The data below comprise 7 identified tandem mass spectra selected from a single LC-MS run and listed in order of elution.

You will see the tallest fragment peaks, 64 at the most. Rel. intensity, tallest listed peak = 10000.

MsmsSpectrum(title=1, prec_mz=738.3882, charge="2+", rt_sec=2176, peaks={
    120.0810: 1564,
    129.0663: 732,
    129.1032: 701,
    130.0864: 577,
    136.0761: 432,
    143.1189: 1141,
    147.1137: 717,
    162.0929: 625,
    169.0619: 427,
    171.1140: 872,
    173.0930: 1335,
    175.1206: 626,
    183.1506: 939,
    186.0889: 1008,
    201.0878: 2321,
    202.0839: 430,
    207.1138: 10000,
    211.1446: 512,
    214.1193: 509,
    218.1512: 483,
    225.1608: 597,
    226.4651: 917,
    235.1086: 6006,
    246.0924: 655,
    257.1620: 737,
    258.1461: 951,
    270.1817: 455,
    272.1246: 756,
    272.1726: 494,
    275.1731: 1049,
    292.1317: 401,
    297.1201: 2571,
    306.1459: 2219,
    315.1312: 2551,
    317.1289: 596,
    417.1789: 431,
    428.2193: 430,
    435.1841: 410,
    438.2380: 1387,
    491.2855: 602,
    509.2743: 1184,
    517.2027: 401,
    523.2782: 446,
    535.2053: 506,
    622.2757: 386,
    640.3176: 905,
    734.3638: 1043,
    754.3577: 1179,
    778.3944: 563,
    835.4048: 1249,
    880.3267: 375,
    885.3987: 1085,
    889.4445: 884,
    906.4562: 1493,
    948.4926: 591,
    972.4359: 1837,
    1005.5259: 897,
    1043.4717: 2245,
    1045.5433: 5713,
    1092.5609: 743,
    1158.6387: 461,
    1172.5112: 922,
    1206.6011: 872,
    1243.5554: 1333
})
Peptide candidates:
  GLVNSVQDTASSVAK (confidence 0.90)
Modified residues: none
Cleavages seen: 9 of 14
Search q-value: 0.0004
Labelled peaks: y1 (147.1137) | y2 (218.1512) | y5 (491.2855) | y8 (778.3944) | y9 (906.4562) | y10 (1005.5259) | y11 (1092.5609) | y12 (1206.6011) | b2 (171.1140) | b3 (270.1817) | y1-H2O (129.1032) | y1-NH3 (130.0864) | a2 (143.1189)
Probable second peptide in the scan: EGQLPLTGQYNPR (2+, m/z 736.88): y1 (175.1206) | y2 (272.1726) | b3 (315.1312) | b4 (428.2193) | y6 (734.3638) | y7 (835.4048) | y8 (948.4926) | y9 (1045.5433) | y10 (1158.6387)

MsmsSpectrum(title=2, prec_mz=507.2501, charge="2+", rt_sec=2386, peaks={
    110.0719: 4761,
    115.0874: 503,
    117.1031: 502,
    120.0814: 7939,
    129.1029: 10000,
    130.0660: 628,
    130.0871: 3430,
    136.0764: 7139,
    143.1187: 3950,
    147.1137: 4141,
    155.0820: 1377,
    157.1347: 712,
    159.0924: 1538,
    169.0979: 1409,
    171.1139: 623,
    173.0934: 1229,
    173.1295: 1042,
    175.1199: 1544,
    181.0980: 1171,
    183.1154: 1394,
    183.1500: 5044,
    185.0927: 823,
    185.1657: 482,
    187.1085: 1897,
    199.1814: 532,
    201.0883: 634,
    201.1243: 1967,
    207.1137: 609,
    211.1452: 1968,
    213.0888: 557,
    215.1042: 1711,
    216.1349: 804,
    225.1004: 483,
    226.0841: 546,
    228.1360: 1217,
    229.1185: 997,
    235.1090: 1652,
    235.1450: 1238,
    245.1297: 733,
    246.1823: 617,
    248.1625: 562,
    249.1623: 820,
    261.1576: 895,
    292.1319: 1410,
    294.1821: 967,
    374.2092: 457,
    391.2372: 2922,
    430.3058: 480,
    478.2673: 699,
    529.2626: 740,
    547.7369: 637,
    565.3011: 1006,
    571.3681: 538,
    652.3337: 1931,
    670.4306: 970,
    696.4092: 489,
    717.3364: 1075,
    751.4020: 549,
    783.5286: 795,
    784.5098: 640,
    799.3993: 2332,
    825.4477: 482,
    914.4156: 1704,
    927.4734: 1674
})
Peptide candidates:
  VDFSSSPFK (confidence 0.99)
Modified residues: none
Cleavages seen: 8 of 8
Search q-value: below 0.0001
Labelled peaks: y1 (147.1137) | y2 (294.1821) | y3 (391.2372) | y4 (478.2673) | y5 (565.3011) | y6 (652.3337) | y7 (799.3993) | y8 (914.4156) | b2 (215.1042) | y1-H2O (129.1029) | y1-NH3 (130.0871) | y3-NH3 (374.2092) | a2 (187.1085) | imm(F) (120.0814)

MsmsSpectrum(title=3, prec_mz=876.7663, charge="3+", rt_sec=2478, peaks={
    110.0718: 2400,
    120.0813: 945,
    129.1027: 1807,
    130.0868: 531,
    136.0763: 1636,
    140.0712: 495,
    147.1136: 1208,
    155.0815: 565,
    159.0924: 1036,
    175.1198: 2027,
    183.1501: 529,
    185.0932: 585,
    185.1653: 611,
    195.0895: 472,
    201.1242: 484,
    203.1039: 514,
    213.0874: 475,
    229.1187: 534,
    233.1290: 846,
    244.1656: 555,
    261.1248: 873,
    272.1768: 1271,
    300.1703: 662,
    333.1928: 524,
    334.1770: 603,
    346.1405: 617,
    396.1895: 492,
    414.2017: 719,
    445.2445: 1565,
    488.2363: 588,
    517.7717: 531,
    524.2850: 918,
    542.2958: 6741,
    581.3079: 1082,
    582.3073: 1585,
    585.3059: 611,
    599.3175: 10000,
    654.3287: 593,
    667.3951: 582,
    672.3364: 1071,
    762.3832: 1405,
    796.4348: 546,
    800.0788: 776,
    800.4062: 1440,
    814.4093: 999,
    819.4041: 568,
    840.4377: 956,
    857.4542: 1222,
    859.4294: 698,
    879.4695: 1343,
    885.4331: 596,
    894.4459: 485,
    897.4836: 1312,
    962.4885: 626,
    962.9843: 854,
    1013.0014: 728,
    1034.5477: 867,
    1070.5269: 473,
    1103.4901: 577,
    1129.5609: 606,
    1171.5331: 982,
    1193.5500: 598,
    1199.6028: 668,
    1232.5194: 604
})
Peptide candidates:
  ETPYLTHQIFNSYHTEHELLR (confidence 0.90)
Modified residues: none
Cleavages seen: 8 of 20
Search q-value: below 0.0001
Labelled peaks: y1 (175.1198) | y5 (667.3951) | y6 (796.4348) | y7 (897.4836) | y8 (1034.5477) | y8^2+ (517.7717) | y15^2+ (962.4885) | y16^2+ (1013.0014) | y19^2+ (1199.6028) | y19^3+ (800.0788) | y7-H2O (879.4695) | y14-NH3^2+ (885.4331) | b2-H2O (213.0874) | a2 (203.1039) | imm(H) (110.0718) | imm(F) (120.0813) | imm(Y) (136.0763) | y19^3+ isotope (800.4062) | y15^2+ isotope (962.9843)

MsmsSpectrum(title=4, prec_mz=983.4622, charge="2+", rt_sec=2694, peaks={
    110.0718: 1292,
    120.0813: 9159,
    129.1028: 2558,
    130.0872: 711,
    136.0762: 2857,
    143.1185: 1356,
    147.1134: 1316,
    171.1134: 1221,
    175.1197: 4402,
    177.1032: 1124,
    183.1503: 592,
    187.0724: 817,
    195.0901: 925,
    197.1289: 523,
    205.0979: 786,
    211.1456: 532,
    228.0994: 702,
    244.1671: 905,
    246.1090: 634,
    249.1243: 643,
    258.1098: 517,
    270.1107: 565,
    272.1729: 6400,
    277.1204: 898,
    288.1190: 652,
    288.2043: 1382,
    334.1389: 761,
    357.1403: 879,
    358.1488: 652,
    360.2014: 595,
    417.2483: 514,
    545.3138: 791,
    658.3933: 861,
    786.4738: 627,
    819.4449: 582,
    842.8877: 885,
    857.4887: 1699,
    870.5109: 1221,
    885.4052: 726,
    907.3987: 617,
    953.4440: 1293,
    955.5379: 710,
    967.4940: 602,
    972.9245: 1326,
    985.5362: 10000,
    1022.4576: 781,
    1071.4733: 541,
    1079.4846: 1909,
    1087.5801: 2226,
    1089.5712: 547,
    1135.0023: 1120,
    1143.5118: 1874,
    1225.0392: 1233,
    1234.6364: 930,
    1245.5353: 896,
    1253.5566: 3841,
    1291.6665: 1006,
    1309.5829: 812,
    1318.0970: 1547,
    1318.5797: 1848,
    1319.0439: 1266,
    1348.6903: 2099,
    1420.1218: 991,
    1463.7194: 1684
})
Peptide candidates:
  SGTEQDGGFTEAQLQELR (confidence 0.99)
Modified residues: none
Cleavages seen: 10 of 17
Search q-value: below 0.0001
Labelled peaks: y1 (175.1197) | y2 (288.2043) | y3 (417.2483) | y5 (658.3933) | y7 (857.4887) | y9 (1087.5801) | y11 (1291.6665) | y12 (1348.6903) | y13 (1463.7194) | b3 (246.1090) | b3-H2O (228.0994) | b4-H2O (357.1403) | internal-GTE-H2O (270.1107) | internal-GTE (288.1190) | imm(F) (120.0813)

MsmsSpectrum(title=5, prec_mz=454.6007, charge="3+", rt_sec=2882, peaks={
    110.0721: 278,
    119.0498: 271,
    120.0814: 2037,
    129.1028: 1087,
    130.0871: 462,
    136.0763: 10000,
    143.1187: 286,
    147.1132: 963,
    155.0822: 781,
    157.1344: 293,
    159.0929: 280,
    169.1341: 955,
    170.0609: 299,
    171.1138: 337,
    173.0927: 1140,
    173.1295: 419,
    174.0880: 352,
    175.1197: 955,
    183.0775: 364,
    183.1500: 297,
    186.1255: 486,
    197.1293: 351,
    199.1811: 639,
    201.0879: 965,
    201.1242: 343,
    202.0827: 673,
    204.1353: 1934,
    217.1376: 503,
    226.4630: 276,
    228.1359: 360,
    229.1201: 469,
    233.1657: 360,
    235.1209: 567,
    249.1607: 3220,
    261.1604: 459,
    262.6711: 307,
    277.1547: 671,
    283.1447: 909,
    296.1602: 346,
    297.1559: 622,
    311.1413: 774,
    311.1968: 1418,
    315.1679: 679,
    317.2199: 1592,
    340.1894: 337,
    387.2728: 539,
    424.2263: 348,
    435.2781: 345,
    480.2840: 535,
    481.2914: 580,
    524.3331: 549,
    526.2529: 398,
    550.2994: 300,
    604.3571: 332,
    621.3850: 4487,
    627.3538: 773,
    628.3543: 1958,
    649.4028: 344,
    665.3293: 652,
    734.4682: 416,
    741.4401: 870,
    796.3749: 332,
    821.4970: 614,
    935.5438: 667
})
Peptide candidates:
  EALLNSLPHLVR (confidence 0.99)
Modified residues: none
Cleavages seen: 8 of 11
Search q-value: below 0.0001
Labelled peaks: y1 (175.1197) | y3 (387.2728) | y4 (524.3331) | y4^2+ (262.6711) | y5 (621.3850) | y5^2+ (311.1968) | y6 (734.4682) | y7 (821.4970) | y8 (935.5438) | b2 (201.0879) | y5-NH3 (604.3571) | b2-H2O (183.0775) | b3-H2O (296.1602) | a2 (173.0927) | internal-LNS-H2O (297.1559) | internal-LNS (315.1679) | imm(H) (110.0721)

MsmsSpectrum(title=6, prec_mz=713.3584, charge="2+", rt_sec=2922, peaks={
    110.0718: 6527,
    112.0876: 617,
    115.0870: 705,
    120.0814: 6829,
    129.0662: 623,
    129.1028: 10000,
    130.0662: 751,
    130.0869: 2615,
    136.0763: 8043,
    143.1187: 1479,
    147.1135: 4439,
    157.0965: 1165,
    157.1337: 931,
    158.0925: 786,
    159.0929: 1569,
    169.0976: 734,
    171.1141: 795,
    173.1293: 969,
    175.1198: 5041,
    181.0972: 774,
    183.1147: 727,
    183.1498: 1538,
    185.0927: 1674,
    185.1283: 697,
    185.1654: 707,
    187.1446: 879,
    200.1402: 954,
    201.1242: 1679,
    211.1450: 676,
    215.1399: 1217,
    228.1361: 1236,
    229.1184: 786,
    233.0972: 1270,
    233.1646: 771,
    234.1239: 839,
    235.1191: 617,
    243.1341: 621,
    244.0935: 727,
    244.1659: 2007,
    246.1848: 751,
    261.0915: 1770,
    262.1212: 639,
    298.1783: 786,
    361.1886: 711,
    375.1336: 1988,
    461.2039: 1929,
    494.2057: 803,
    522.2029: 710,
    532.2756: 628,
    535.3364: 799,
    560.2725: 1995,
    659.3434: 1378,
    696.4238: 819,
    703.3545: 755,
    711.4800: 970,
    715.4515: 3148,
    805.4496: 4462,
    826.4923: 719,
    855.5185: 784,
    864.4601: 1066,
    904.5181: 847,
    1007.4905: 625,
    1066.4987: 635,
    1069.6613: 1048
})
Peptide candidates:
  MENFVPAYEVVK (confidence 0.99)
Modified residues: none
Cleavages seen: 6 of 11
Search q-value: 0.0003
Labelled peaks: y1 (147.1135) | y2 (246.1848) | y7 (805.4496) | y8 (904.5181) | b2 (261.0915) | b3 (375.1336) | b4 (522.2029) | y1-H2O (129.1028) | y1-NH3 (130.0869) | a2 (233.0972) | a4 (494.2057) | internal-NFV (361.1886) | internal-PAYE (461.2039) | internal-PAYEV (560.2725) | internal-PAYEVV (659.3434) | imm(F) (120.0814) | imm(Y) (136.0763)

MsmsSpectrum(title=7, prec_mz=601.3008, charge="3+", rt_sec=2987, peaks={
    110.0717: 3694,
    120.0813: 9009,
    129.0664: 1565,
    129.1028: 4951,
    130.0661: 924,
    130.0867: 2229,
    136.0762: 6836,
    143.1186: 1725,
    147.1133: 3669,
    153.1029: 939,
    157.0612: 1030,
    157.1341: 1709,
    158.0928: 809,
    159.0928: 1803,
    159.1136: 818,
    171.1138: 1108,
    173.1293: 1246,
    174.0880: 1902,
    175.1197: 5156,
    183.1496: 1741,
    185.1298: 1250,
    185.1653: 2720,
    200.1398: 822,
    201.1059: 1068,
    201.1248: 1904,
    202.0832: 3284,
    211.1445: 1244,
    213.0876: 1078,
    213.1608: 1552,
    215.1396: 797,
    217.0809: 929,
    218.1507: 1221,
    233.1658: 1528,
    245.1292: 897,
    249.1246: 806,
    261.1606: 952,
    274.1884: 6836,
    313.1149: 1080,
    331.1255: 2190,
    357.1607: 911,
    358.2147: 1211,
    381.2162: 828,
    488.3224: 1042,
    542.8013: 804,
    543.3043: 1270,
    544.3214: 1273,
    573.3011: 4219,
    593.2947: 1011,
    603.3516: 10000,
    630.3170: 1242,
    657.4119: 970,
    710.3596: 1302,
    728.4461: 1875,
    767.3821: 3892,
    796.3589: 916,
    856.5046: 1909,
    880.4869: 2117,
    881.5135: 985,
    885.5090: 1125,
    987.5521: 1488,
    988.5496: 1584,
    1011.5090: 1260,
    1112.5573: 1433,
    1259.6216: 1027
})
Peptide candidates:
  NSEVIFTMLGHPSDVR (confidence 0.99)
Modified residues: none
Cleavages seen: 10 of 15
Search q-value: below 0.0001
Labelled peaks: y1 (175.1197) | y2 (274.1884) | y5 (573.3011) | y6 (710.3596) | y7 (767.3821) | y9 (1011.5090) | y10 (1112.5573) | y11 (1259.6216) | y11^2+ (630.3170) | b2 (202.0832) | b3 (331.1255) | y1-NH3 (158.0928) | b3-H2O (313.1149) | a2 (174.0880) | imm(H) (110.0717) | imm(F) (120.0813)

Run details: Protease: trypsin. Fragmentation | HCD.